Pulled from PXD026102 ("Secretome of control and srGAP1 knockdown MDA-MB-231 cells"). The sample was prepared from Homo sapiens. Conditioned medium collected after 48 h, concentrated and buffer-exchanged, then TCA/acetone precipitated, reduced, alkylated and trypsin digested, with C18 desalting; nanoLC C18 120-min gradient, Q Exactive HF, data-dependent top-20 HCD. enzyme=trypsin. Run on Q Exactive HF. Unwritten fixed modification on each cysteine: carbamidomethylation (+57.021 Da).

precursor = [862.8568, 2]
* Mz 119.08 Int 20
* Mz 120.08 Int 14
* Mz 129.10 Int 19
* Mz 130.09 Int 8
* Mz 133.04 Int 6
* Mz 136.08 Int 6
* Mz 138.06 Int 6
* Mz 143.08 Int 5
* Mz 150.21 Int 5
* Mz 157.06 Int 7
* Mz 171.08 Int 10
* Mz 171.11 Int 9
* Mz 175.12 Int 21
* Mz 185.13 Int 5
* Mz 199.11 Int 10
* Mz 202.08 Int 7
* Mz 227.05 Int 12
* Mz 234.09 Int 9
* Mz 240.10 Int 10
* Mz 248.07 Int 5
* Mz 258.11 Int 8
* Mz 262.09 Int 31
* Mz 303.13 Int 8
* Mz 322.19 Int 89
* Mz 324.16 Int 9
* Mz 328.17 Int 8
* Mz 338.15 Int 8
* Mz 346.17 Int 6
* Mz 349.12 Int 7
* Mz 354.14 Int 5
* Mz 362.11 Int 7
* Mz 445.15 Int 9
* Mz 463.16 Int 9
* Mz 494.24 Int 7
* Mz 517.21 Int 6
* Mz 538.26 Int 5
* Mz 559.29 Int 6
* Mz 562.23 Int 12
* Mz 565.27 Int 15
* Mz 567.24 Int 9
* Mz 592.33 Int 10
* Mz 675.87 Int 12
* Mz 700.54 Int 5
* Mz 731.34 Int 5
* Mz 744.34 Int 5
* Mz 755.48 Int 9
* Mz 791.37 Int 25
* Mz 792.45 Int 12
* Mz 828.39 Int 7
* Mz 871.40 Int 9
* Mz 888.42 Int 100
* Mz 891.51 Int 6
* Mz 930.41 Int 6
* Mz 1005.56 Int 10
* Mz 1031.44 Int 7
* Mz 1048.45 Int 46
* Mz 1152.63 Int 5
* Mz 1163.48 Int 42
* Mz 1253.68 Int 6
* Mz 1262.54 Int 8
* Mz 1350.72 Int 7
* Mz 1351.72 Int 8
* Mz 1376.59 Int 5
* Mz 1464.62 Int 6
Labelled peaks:
mz,ion
120.08,immonium F
133.04,immonium C(cam)
175.12,y1
202.08,SN internal
234.09,a2
240.10,EAG-H2O internal
248.07,CS internal
258.11,EAG internal
262.09,b2
322.19,y2
324.16,PPE internal
349.12,b3
362.11,CSN internal
445.15,b4-H2O
463.16,b4
494.24,y4
562.23,b5
565.27,y5
567.24,PPEAGD internal
791.37,y7
871.40,y8-NH3
888.42,y8
1048.45,y9
1163.48,y10
1262.54,y11
1376.59,y12
Leading candidate: TCSNVDCPPEAGDFR, 99%
Elemental formula: C69H105N21O27S2
Calculated monoisotopic mass: 1723.6930 Da
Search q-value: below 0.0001
Organism: Homo sapiens
Measured neutral mass: 1723.699 Da
Residues whose order the peaks leave open: T1-C2, P9-E10, G12-D13